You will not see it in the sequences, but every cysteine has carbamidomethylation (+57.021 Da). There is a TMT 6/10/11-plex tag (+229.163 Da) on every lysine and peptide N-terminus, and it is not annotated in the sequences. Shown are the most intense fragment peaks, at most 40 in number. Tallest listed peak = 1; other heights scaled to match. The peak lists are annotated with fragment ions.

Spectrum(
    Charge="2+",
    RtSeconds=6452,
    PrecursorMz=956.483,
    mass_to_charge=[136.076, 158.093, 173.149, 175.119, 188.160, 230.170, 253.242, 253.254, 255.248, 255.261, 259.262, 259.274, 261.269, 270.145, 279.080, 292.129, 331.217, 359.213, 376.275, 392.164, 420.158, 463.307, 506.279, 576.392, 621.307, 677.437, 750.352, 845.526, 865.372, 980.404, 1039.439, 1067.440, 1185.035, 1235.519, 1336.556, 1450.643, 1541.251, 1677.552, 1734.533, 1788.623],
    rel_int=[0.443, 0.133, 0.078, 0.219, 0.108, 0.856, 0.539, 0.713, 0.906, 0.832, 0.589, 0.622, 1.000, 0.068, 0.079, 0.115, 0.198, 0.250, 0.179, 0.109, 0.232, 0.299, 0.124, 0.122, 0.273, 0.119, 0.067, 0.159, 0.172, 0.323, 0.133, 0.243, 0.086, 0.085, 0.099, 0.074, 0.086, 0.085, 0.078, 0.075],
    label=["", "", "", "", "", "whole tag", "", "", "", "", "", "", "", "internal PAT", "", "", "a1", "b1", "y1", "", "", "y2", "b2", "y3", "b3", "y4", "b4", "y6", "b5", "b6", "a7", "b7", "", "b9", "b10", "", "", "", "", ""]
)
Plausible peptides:
- EFDEDDSPATISK, high
Chemical formula: C77[13C]8H132N16[15N]2O31
Cleavages seen: 11 of 12
Residues whose order the peaks leave open: P8-A9

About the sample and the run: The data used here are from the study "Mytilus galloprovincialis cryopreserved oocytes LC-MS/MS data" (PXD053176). Organism: Mytilus galloprovincialis. Recorded for this sample: material: oocytes; multiplexed conditions: seawater control, DMSO 1.5 M, ethylene glycol 1.5 M, each cryoprotectant with flash freezing or monitored slow freezing; fraction: 2. Digested with trypsin. Instrument of acquisition: LTQ Orbitrap Elite.